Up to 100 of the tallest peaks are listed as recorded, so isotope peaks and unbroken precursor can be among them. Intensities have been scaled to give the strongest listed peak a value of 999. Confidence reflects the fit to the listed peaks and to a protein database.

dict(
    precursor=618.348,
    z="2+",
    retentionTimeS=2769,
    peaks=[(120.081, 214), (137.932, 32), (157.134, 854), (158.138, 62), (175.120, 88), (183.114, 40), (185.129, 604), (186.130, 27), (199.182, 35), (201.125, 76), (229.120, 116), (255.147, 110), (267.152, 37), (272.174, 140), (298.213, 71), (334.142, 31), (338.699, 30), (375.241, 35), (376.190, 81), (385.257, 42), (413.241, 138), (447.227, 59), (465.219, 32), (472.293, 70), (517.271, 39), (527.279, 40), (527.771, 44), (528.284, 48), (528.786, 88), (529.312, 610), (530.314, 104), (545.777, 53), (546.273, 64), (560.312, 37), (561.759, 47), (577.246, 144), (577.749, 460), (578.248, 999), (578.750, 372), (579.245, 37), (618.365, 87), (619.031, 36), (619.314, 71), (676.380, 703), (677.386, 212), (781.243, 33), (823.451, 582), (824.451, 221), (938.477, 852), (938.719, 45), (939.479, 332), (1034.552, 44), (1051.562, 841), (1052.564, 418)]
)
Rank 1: AILDFFGSLPR (firm, 99%)
Modified residues: none | Chemical formula: C59H90N14O15 | Calculated mass: 1234.6710 Da | Bond coverage: 9 of 10 | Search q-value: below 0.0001 | Protein match: Colanic acid biosynthesis glycosyltransferase WcaL (C3Y92_00415, A0A4P6HGA9) | Location: 398-408 | Order taken from the database: A1-I2
Peak identities: 120.081 = immonium F, 157.134 = a2, 158.138 = a2 M+1, 175.120 = y1, 183.114 = internal SL-H2O, 185.129 = b2, 186.130 = b2 M+1, 201.125 = internal SL, 229.120 = internal LD, 255.147 = y2-NH3, 272.174 = y2, 298.213 = b3, 338.699 = y6++, 376.190 = internal LDF, 385.257 = y3, 413.241 = b4, 472.293 = y4, 529.312 = y5, 530.314 = y5 M+1, 560.312 = b5, 676.380 = y6, 677.386 = y6 M+1, 823.451 = y7, 824.451 = y7 M+1, 938.477 = y8, 939.479 = y8 M+1, 1051.562 = y9, 1052.564 = y9 M+1

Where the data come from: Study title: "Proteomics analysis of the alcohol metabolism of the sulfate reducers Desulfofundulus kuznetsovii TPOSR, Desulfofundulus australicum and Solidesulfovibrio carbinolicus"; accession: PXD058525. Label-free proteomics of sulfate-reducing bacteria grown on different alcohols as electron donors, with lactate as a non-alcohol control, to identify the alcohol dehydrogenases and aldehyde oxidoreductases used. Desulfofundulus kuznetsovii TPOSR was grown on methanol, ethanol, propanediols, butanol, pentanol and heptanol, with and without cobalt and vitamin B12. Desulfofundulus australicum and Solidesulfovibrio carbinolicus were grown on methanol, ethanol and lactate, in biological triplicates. Digestion of the proteins employed trypsin. Instrument and fragmentation method: Orbitrap Exploris 480, HCD.